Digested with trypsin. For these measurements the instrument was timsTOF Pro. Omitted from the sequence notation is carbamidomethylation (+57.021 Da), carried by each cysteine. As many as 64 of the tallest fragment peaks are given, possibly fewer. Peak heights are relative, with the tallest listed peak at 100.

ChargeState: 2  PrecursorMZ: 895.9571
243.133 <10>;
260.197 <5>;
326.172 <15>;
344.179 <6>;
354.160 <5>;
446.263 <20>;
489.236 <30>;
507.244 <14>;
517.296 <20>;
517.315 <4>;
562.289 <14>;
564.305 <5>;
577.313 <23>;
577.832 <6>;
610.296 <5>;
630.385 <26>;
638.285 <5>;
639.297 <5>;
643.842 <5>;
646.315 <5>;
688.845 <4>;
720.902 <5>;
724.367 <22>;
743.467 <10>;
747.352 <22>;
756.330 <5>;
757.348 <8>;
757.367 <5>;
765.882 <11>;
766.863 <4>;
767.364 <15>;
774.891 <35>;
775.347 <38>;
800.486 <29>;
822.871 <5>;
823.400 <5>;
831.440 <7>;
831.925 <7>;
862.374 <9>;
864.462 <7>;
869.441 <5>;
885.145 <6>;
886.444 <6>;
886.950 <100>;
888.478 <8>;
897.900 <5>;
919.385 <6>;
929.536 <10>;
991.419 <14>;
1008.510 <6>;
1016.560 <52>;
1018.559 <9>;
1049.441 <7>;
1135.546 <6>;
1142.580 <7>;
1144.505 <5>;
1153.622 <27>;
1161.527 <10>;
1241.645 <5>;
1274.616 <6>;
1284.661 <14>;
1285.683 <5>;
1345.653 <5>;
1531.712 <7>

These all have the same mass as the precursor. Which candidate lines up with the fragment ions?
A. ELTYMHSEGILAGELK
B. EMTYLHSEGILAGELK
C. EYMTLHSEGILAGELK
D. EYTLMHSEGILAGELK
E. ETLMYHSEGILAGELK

(A)
b and y ions matched to peaks: 25 for A, 19 for B, 19 for C, 21 for D and 21 for E.

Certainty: 99%
Assigned peaks:
  243.133 b2
  260.197 y2
  326.172 b3-H2O
  344.179 b3
  446.263 y4
  489.236 b4-H2O
  507.244 b4
  517.296 y5
  577.313 y11++
  630.385 y6
  638.285 b5
  724.367 y13++
  743.467 y7
  747.352 a6
  765.882 y14-H2O++
  774.891 y14++
  775.347 b6
  800.486 y8
  831.440 y15++
  862.374 b7
  886.950 precursor-H2O++
  929.536 y9
  991.419 b8
  1016.560 y10
  1153.622 y11
  1161.527 b10
  1274.616 b11
  1284.661 y12
  1345.653 b12
  1531.712 b14